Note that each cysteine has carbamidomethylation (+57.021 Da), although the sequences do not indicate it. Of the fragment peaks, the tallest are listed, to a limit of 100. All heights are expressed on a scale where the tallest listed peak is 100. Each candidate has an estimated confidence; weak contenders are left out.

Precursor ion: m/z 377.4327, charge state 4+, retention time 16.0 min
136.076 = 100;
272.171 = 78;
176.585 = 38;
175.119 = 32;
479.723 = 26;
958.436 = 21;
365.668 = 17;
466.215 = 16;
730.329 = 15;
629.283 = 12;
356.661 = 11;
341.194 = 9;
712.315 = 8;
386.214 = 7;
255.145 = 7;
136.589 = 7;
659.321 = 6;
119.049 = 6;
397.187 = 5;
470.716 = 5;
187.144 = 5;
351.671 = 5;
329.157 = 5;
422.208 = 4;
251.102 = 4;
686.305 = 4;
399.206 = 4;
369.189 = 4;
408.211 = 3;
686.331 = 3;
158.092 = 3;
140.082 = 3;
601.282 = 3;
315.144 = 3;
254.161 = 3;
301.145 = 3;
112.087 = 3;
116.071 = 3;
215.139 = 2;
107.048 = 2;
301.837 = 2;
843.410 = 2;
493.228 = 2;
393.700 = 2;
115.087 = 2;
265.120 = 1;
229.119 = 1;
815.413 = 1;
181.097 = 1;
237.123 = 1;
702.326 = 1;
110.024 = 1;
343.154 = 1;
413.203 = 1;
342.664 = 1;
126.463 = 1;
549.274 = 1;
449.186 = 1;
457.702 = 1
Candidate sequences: {"GDRHYTIDYNPR": 0.99}
Elemental formula: C65H95N21O21; Theoretical neutral mass: 1505.7011 Da; Error: +0.4 ppm; Explained intensity: 80%; Bond coverage: 9 of 11; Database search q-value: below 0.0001; Protein: Linoleate diol synthase (SMACR_09193, A0A8S9A3N1); Residues: 624-635; Taxon: Sordaria macrospora; Measured neutral mass: 1505.702 Da; Residues the ladder does not order: G1-R3
Assignments:
- 175.12: y1 +R
- 272.17: y2 +P
- 136.59: y2^2+
- 386.21: y3 +N
- 549.27: y4 +Y
- 329.16: b3 +GDR
- 466.22: b4 +H
- 629.28: b5 +Y
- 315.14: b5^2+
- 730.33: b6 +T
- 365.67: b6^2+
- 843.41: b7 +I
- 422.21: b7^2+
- 958.44: b8 +D
- 479.72: b8^2+
- 158.09: y1-17
- 254.16: y2-18
- 255.15: y2-17
- 369.19: y3-17
- 659.32: y10-17^2+
- 449.19: b4-17
- 712.32: b6-18
- 356.66: b6-18^2+
- 413.20: b7-18^2+
- 470.72: b8-18^2+
- 601.28: a5
- 815.41: a7
- 187.14: int. TI-28
- 215.14: int. TI
- 229.12: int. ID
- 237.12: int. YT-28
- 265.12: int. YT
- 493.23: int. YTID
- 112.09: imm R-17
- 136.08: imm Y

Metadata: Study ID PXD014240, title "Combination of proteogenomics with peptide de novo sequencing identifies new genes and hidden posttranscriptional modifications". The analysed material came from Sordaria macrospora. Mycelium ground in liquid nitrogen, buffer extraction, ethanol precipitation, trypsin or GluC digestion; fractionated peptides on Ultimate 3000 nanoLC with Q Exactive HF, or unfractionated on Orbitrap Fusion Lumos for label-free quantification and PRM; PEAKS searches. The sample: strain: R19027 (wild type); genotype: wild type; genome: PRJNA391581; material: mycelium; time: 7 days; medium: BMM liquid medium; method: trypsin digestion, pH 8. Protein digestion was performed with trypsin.